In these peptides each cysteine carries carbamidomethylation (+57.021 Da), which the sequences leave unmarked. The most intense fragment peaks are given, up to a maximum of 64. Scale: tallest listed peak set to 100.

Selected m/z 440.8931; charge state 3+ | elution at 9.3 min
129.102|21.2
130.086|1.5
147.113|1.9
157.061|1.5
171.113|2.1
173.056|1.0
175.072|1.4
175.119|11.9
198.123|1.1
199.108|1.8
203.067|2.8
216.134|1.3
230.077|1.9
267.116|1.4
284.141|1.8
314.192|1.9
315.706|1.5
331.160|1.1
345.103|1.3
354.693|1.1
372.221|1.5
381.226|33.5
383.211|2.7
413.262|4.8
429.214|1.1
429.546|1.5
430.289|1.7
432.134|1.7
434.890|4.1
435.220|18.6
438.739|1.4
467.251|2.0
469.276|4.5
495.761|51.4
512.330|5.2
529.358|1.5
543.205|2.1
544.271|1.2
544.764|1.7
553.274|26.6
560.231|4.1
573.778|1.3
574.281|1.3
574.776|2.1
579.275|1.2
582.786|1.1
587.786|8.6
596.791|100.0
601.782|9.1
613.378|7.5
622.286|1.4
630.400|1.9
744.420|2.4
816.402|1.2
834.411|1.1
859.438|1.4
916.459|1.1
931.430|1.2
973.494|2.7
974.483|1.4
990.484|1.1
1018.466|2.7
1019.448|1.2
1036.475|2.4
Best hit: KSDGGDMTVVRR
Confidence: 0.99
PTMs: none
Error: -3.1 ppm
Intensity explained: 82%
Cleavages seen: 10 of 11
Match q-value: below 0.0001
Protein match: Low-density lipoprotein receptor-related protein 2 (Lrp2, A2ARV4)
Organism: Mus musculus
Stretches of unproven order: V10-R11
What each peak is: internal-DG (173.056) | internal-SD-CO (175.072) | y1 (175.119) | b2-H2O (198.123) | b2-NH3 (199.108) | internal-SD (203.067) | b2 (216.134) | internal-DGG (230.077) | y2-NH3 (314.192) | y5^2 (315.706) | b3 (331.160) | internal-DGGD (345.103) | y6-H2O^2 (372.221) | y6^2 (381.226) | y3-NH3 (413.262) | y3 (430.289) | p-H2O^3 (434.890) | p-NH3^3 (435.220) | y7^2 (438.739) | y8^2 (467.251) | y9^2 (495.761) | y4-NH3 (512.330) | y4 (529.358) | b6-NH3 (543.205) | y10-H2O^2 (544.271) | y10-NH3^2 (544.764) | y10^2 (553.274) | b6 (560.231) | b11^2 (573.778) | b11^2+i (574.281) | y11-H2O^2 (587.786) | y11^2 (596.791) | y5-NH3 (613.378) | y5 (630.400) | y6-NH3 (744.420) | y7-NH3 (859.438) | y8-NH3 (916.459) | y9-NH3 (973.494)

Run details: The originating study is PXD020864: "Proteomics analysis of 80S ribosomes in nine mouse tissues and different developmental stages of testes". Sampled organism(s): Mus musculus. The sample: material: kidney; time: adult; extract: 80S ribosome (monosome) proteins. Protease: trypsin. Acquisition details: instrument Orbitrap Fusion Lumos, fragmentation HCD.